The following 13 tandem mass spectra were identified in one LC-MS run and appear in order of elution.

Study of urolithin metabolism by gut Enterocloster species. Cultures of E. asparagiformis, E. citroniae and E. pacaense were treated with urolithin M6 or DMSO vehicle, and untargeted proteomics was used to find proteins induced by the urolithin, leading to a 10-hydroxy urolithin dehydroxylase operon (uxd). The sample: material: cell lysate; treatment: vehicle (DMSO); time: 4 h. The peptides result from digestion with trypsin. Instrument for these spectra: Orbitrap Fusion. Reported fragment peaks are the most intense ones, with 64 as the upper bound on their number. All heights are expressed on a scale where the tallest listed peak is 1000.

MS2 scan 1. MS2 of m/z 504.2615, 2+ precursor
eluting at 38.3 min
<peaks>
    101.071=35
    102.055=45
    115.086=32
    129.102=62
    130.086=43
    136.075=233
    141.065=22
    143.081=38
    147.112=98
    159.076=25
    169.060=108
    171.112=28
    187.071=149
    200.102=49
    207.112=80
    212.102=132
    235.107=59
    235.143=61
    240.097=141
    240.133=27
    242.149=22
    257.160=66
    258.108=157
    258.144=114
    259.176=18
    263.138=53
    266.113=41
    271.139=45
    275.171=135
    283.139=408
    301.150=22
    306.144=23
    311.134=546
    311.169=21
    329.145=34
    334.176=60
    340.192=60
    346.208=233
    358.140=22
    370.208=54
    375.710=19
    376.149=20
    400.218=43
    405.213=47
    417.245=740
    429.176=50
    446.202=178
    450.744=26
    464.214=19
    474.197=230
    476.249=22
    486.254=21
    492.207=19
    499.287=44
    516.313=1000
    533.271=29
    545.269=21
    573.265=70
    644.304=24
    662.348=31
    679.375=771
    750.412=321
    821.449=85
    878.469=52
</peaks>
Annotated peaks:
y1: 147.112
y2: 275.171
y3: 346.208
y4: 417.245
y5: 516.313
y6: 679.375
y6++: 340.192
y7: 750.412
y7++: 375.710
y8: 821.449
y9: 878.469
b2: 187.071
b3: 258.108
b4: 329.145
b5: 492.207
y1-H2O: 129.102
y1-NH3: 130.086
y2-H2O: 257.160
y2-NH3: 258.144
y4-NH3: 400.218
y5-NH3: 499.287
y6-NH3: 662.348
b2-H2O: 169.060
b3-H2O: 240.097
b4-H2O: 311.134
b5-H2O: 474.197
b6-H2O: 573.265
b7-H2O: 644.304
a1: 102.055
a2: 159.076
a4: 301.150
a5: 464.214
int(AA-CO): 115.086
int(AA): 143.081
int(VA): 171.112
int(AQ): 200.102
int(AY-CO): 207.112
int(AY): 235.107
int(YV-CO): 235.143
int(VAA): 242.149
int(YV): 263.138
int(AAQ): 271.139
int(AAY): 306.144
int(AYV): 334.176
int(VAAQ): 370.208
int(AAYV): 405.213
Q immonium: 101.071
Y immonium: 136.075
Candidates, best first:
* EGAAYVAAQK: firm, 99%
Modifications: none
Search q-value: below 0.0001
Protein's organism: [Clostridium] asparagiforme
Observed mass: 1006.508 Da
Stretches of unproven order: none

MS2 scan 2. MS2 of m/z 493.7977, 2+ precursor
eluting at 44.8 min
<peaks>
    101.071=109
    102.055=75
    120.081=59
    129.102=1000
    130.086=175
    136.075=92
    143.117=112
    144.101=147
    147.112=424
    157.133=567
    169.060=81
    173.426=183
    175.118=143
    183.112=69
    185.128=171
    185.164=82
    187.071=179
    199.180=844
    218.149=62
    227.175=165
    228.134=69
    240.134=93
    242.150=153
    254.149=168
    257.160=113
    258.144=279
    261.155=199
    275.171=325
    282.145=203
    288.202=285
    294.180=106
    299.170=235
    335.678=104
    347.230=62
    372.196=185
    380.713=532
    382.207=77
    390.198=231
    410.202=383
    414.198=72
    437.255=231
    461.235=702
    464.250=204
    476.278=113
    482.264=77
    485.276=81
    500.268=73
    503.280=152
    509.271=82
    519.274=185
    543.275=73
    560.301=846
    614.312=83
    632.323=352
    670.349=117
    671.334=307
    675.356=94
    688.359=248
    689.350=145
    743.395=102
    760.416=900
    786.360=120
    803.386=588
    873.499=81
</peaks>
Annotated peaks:
y1: 147.112
y2: 261.155
y3: 390.198
y4: 503.280
y5: 632.323
y6: 760.416
y6++: 380.713
y7: 873.499
y7++: 437.255
b2: 227.175
y1-H2O: 129.102
y1-NH3: 130.086
y5-H2O: 614.312
y6-NH3: 743.395
y6-NH3++: 372.196
a2: 199.180
int(KELE): 500.268
E immonium: 102.055
Candidates, best first:
* LIKELENK: firm, 99%
Modifications: none
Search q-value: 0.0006
Observed mass: 985.581 Da
Stretches of unproven order: none

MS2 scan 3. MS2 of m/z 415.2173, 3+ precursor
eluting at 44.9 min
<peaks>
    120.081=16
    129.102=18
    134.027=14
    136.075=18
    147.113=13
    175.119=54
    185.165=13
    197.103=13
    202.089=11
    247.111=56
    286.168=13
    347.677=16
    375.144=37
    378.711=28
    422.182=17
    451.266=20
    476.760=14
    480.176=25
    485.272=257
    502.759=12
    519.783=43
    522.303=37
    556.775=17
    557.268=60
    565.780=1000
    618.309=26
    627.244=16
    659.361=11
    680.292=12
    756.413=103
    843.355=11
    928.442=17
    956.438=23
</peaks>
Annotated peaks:
y1: 175.119
y3: 451.266
y4: 522.303
y5: 659.361
y6: 756.413
y6++: 378.711
y8++: 485.272
y9++: 565.780
b8: 956.438
y8-NH3++: 476.760
y9-NH3++: 557.268
a2: 247.111
a8: 928.442
int(C[+58.0055]GR): 375.144
Y immonium: 136.075
Candidates, best first:
* IC[+58.0055]GRPHAYLR: good, 90%
Protein's organism: Enterocloster citroniae
Observed mass: 1242.630 Da

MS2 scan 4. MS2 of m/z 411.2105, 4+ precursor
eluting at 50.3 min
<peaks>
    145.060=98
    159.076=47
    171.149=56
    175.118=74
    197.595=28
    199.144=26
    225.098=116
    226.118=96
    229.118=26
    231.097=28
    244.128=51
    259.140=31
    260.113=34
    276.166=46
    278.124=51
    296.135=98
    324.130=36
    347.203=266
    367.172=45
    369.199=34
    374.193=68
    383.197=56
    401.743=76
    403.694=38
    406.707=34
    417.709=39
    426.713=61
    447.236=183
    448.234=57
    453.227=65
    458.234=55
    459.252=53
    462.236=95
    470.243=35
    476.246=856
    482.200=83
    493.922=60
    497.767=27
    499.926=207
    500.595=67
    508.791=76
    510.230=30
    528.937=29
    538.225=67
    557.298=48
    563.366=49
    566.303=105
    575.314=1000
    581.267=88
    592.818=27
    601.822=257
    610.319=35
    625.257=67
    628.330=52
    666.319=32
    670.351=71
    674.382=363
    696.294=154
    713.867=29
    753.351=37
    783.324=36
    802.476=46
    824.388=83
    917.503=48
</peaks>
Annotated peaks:
y1: 175.118
y2: 276.166
y3: 347.203
y4: 476.246
y5: 575.314
y6: 674.382
y7: 802.476
y7++: 401.743
y8: 917.503
y8++: 459.252
y9++: 508.791
y10++: 566.303
y11++: 601.822
y12++: 670.351
y12+++: 447.236
y13++: 713.867
y14+++: 499.926
y15+++: 528.937
b2: 145.060
y2-NH3: 259.140
y4-H2O: 458.234
y5-H2O: 557.298
y11-H2O++: 592.818
parent-H2O++++: 406.707
int(SA): 159.076
int(VV-CO): 171.149
int(VV): 199.144
int(SH): 225.098
int(VE): 229.118
int(DK): 244.128
int(ASH-H2O): 278.124
int(ASH): 296.135
int(HAD): 324.130
int(ASHA): 367.172
Candidates, best first:
* GSASHADVDKVVEATR: firm, 99%
Modifications: none
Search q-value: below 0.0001
Observed mass: 1640.813 Da
Stretches of unproven order: none

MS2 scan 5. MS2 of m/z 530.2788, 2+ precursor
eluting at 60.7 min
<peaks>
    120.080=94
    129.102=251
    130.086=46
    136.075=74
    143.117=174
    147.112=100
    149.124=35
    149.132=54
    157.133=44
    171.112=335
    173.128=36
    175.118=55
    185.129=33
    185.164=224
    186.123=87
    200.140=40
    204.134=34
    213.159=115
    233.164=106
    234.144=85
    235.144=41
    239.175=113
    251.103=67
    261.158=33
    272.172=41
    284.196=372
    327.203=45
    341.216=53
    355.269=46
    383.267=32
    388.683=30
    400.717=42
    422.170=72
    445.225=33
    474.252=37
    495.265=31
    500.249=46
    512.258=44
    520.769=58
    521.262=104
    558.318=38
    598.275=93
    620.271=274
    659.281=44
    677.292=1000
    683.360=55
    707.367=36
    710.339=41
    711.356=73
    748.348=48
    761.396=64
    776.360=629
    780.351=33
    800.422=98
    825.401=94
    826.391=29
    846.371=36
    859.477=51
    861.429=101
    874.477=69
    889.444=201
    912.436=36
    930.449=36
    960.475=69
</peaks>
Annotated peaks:
y1: 147.112
y2: 204.134
y4: 422.170
y6: 620.271
y7: 677.292
y8: 776.360
y8++: 388.683
y9: 889.444
y9++: 445.225
y10: 960.475
b2: 171.112
b3: 284.196
b4: 383.267
y1-H2O: 129.102
y1-NH3: 130.086
y2-H2O: 186.123
y7-H2O: 659.281
a2: 143.117
a4: 355.269
int(AI-CO): 157.133
int(AI): 185.129
int(IV-CO): 185.164
int(IV): 213.159
int(AIVG): 341.216
Candidates, best first:
* VAIVGPTGC[+58.0055]GK: good, 90%
Observed mass: 1058.543 Da

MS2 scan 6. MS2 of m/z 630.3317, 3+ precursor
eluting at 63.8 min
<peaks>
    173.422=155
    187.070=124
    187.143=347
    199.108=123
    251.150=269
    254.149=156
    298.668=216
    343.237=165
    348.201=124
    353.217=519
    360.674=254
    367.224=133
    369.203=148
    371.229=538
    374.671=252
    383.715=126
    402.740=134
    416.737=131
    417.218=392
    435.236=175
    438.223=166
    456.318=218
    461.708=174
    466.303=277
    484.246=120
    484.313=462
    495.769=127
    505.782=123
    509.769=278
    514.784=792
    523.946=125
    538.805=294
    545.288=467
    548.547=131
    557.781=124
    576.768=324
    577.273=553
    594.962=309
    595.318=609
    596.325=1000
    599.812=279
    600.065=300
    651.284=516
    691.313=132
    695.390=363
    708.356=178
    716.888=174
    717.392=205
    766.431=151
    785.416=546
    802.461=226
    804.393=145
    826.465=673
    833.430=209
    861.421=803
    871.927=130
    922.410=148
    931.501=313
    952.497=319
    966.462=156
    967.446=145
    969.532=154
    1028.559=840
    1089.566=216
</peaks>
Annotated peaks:
y7: 802.461
y8: 931.501
y9: 1028.559
y9++: 514.784
b8: 651.284
b9++: 374.671
b10: 861.421
b18++: 871.927
y9-H2O++: 505.782
a10: 833.430
int(EIK-H2O): 353.217
int(EIK): 371.229
int(IEIK): 484.313
Candidates, best first:
* VAGGHDGGPLPEDGIEIKK: good, 90%
Modifications: none
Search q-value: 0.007
Protein's organism: [Clostridium] asparagiforme
Observed mass: 1887.973 Da
Stretches of unproven order: V1-G8, D13-K18

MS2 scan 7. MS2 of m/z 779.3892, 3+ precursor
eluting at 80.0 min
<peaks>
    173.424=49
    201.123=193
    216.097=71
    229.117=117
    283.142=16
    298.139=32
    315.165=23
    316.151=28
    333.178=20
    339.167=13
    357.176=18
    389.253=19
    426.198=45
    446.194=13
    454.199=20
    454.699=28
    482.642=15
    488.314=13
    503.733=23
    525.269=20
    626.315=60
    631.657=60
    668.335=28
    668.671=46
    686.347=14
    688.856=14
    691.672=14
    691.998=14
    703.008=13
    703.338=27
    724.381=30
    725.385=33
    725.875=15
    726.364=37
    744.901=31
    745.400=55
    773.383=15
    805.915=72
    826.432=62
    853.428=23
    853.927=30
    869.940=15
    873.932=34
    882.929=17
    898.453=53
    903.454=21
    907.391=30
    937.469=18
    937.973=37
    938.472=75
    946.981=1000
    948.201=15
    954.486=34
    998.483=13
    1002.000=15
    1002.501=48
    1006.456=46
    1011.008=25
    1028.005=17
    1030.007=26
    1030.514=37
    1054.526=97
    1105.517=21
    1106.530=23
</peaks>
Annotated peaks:
y4: 389.253
y5: 488.314
y12++: 688.856
y13++: 724.381
y14++: 805.915
y15++: 869.940
y16++: 898.453
y17++: 946.981
y18++: 1011.008
y19++: 1054.526
b2: 229.117
b3: 316.151
y17-H2O++: 937.973
y17-NH3++: 938.472
y18-H2O++: 1002.000
y18-NH3++: 1002.501
b3-H2O: 298.139
b4-H2O: 426.198
a2: 201.123
parent-H2O+++: 773.383
int(SQ): 216.097
int(QPG): 283.142
Candidates, best first:
* DLSQPGQYAC[+58.0055]EERVTIVGGKK: good, 90%
Protein's organism: [Clostridium] asparagiforme
Observed mass: 2335.146 Da

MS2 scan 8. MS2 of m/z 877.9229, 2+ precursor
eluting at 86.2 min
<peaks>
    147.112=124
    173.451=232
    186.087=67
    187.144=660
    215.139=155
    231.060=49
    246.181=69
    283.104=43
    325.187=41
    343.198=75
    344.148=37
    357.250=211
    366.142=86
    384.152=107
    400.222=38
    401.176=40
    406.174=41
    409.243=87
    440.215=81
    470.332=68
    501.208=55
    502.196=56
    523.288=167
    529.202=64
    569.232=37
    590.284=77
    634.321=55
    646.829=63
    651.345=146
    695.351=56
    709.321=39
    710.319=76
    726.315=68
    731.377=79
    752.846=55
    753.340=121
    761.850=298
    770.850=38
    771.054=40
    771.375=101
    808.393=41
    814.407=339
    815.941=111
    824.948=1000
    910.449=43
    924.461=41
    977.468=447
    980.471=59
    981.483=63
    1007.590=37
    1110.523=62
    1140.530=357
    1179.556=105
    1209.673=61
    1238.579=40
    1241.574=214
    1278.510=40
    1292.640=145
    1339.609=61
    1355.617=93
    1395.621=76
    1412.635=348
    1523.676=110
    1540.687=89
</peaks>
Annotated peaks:
y1: 147.112
y2: 246.181
y3: 409.243
y4: 523.288
y5: 651.345
y6: 814.407
y7: 977.468
y8: 1140.530
y9: 1241.574
y10: 1355.617
y11: 1412.635
y12: 1540.687
y12++: 770.850
b2: 215.139
b3: 343.198
b4: 400.222
y5-NH3: 634.321
y11-NH3: 1395.621
y12-NH3: 1523.676
y12-H2O++: 761.850
b3-H2O: 325.187
a2: 187.144
int(QG): 186.087
int(QGNT): 401.176
int(YQN): 406.174
int(YYQN): 569.232
Candidates, best first:
* TIQGNTYYYQNYVK: firm, 99%
Modifications: none
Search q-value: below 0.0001
Observed mass: 1753.831 Da
Stretches of unproven order: T1-I2

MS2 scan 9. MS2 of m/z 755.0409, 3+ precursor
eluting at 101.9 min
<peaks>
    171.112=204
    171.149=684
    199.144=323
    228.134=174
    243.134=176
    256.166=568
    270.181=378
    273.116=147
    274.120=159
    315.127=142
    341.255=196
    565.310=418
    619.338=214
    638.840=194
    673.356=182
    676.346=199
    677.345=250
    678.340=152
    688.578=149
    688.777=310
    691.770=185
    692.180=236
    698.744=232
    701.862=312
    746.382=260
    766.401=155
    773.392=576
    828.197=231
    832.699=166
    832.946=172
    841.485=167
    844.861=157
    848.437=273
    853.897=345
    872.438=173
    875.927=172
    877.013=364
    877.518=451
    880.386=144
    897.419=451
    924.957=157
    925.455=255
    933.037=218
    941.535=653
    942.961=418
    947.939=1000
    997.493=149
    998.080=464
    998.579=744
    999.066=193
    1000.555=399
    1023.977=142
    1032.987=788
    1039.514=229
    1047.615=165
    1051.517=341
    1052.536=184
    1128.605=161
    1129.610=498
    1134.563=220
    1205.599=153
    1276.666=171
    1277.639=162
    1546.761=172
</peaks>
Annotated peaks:
y10: 1134.563
y11: 1205.599
y15++: 773.392
y16++: 853.897
y17++: 897.419
y18++: 947.939
y20++: 1032.987
b2: 199.144
b3: 256.166
y20-H2O++: 1023.977
a2: 171.149
int(GVA): 228.134
int(VGI): 270.181
int(MAA): 274.120
Candidates, best first:
* VVGITSC[+58.0055]PSGVAHTYMAAEALK: good, 90%
Observed mass: 2262.101 Da

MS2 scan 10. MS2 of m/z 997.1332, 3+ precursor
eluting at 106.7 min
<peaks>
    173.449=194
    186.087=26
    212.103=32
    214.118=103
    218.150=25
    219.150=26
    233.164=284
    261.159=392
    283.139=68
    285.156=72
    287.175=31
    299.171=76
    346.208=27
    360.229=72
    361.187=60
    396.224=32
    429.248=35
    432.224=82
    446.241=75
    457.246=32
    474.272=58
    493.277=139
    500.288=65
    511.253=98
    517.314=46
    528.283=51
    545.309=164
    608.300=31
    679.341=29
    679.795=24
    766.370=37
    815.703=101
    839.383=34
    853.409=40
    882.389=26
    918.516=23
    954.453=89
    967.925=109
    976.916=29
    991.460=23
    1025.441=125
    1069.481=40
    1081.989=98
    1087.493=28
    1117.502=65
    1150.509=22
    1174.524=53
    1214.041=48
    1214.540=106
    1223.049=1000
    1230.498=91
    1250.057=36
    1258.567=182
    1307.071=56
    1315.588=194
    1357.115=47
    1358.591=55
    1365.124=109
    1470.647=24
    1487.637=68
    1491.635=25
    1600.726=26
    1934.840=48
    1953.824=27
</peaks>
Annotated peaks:
y2: 218.150
y3: 346.208
y4: 493.277
y5: 608.300
y6: 679.341
y7: 766.370
y8: 853.409
y9: 954.453
y10: 1069.481
y11: 1230.498
y12: 1358.591
y12++: 679.795
y13: 1487.637
y14: 1600.726
y15++: 882.389
y17: 1934.840
y17++: 967.925
y18++: 1025.441
y19++: 1081.989
y20++: 1117.502
y21++: 1174.524
y22++: 1223.049
y23++: 1258.567
y24++: 1315.588
y25++: 1365.124
b2: 261.159
b3: 360.229
b4: 474.272
b5: 545.309
y22-H2O++: 1214.041
y22-NH3++: 1214.540
y23-NH3++: 1250.057
y24-NH3++: 1307.071
b4-NH3: 457.246
b5-NH3: 528.283
a2: 233.164
a5: 517.314
parent-NH3+++: 991.460
int(NA): 186.087
int(PN): 212.103
int(VN): 214.118
int(NAP): 283.139
int(VNA): 285.156
int(NAI): 299.171
int(FVN): 361.187
int(PNAI): 396.224
int(FVNA): 432.224
int(PNAID): 511.253
Candidates, best first:
* LFVNAPNAIDGNYIEKC[+58.0055]DTSSADFQAK: good, 90%
Protein's organism: Enterocloster citroniae
Observed mass: 2988.378 Da

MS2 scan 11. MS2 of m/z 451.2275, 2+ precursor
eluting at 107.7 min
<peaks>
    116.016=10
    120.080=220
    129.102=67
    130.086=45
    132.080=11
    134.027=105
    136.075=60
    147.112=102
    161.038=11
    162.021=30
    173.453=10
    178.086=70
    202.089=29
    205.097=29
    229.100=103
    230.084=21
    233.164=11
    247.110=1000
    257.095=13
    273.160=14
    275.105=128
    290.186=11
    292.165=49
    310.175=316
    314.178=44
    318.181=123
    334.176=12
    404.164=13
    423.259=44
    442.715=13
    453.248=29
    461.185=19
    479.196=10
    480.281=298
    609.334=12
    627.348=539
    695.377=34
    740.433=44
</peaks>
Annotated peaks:
y1: 147.112
y2: 310.175
y3: 423.259
y4: 480.281
y5: 627.348
y5++: 314.178
y6: 740.433
b2: 275.105
b4: 479.196
y1-H2O: 129.102
y1-NH3: 130.086
y2-H2O: 292.165
b2-H2O: 257.095
b3-H2O: 404.164
b4-H2O: 461.185
a1: 134.027
a2: 247.110
parent-NH3++: 442.715
int(FG): 205.097
int(LFG): 318.181
int(GIY): 334.176
F immonium: 120.080
Y immonium: 136.075
Candidates, best first:
* C[+58.0055]LFGIYK: good, 90%
Observed mass: 900.440 Da

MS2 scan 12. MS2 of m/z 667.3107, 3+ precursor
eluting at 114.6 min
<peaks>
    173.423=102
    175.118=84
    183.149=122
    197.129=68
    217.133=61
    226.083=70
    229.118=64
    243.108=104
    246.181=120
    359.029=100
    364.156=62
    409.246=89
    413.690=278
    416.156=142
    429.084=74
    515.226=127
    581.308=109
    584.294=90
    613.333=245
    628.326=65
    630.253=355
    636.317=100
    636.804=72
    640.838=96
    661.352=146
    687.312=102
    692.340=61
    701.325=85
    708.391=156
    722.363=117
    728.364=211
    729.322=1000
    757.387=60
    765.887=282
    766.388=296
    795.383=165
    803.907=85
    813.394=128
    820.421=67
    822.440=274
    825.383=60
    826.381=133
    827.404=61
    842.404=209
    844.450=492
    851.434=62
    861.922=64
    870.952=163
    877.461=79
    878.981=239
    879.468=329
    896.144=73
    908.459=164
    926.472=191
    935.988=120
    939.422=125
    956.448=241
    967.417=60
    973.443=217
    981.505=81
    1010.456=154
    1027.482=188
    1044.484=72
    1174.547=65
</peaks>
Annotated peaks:
y2: 246.181
y3: 409.246
y5: 613.333
y6: 728.364
y7: 842.404
y8: 956.448
y9: 1027.482
y10: 1174.547
y11++: 636.317
b3: 416.156
b4: 515.226
b5: 630.253
b6: 729.322
b7: 826.381
b7++: 413.690
b8: 973.443
b9: 1044.484
y7-NH3: 825.383
y8-NH3: 939.422
y9-NH3: 1010.456
a6: 701.325
int(VP): 197.129
Candidates, best first:
* DYHVDVPFANNDGFYVK: firm, 99%
Modifications: none
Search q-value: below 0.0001
Protein's organism: Enterocloster citroniae
Observed mass: 1998.910 Da
Stretches of unproven order: D1-H3, G13-F14, V16-K17

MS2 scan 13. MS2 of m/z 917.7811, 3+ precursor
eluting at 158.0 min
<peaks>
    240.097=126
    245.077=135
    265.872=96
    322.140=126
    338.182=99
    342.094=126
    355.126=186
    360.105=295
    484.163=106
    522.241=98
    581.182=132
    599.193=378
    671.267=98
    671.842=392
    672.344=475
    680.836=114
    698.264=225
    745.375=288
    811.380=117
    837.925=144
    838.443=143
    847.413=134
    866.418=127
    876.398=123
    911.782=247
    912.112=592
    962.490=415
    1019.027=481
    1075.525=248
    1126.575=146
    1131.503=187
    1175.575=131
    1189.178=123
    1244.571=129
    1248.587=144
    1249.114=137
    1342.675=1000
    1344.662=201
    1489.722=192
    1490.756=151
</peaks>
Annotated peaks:
y2: 338.182
y6: 876.398
y8: 1075.525
y11: 1342.675
y11++: 671.842
y12++: 745.375
y16++: 962.490
y17++: 1019.027
b2-NH3: 240.097
b3-NH3: 355.126
b4-NH3: 484.163
b5-NH3: 599.193
b6-NH3: 698.264
b10-H2O: 1131.503
b11-H2O: 1244.571
parent-H2O+++: 911.782
parent-NH3+++: 912.112
int(DE): 245.077
int(SYA): 322.140
int(DED-H2O): 342.094
int(DED): 360.105
y11++ isotope: 672.344
Candidates, best first:
* QQDEDVLSYALFPAVAKDFFEYR: good, 90%
Modifications: none
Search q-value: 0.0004
Protein's organism: Enterocloster citroniae
Observed mass: 2750.321 Da
Stretches of unproven order: Q1-V6, S8-L11, P13-V15, A16-K17, D18-E21, Y22-R23